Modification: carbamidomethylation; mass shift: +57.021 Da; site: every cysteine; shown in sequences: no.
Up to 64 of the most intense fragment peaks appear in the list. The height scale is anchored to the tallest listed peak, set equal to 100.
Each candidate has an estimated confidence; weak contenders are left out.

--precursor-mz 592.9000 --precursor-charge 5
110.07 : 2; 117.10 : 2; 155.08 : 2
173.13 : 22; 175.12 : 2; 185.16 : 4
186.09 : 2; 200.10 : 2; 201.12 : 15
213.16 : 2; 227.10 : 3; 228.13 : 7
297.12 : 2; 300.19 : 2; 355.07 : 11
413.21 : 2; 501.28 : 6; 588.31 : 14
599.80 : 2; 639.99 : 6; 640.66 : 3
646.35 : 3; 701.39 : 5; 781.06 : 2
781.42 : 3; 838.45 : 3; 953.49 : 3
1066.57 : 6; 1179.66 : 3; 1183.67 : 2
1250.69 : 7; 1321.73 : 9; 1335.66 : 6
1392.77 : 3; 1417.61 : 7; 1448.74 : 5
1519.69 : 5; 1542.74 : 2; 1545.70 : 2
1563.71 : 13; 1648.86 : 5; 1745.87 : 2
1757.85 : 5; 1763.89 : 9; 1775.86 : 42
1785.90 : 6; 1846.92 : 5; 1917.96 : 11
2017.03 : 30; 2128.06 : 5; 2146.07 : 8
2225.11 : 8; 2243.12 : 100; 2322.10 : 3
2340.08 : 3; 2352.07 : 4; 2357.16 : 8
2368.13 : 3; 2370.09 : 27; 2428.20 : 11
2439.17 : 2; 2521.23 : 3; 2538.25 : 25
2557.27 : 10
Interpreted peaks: nothing assigned
Sequence: unassigned
Observed mass: 2959.464 Da

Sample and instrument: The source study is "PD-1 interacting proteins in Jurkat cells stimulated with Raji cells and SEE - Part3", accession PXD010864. This one is from Homo sapiens. Affinity purification-mass spectrometry of Twin-Strep-tagged PD-1 expressed in Jurkat T cells to define the PD-1 interactome after contact with Raji B cells, with or without PD-L1 and the superantigen SEE. Cells were lysed before or 2 and 5 min after contact, with untagged PD-1 Jurkat cells as specificity controls, in three biological replicates. The runs here are peak lists from data-dependent runs used for spectral library building. Proteins were subjected to digestion with trypsin. The experiment used Orbitrap Fusion Lumos as its mass spectrometer. Multiply charged fragments may be listed at their singly charged m/z, since the data were charge-deconvoluted.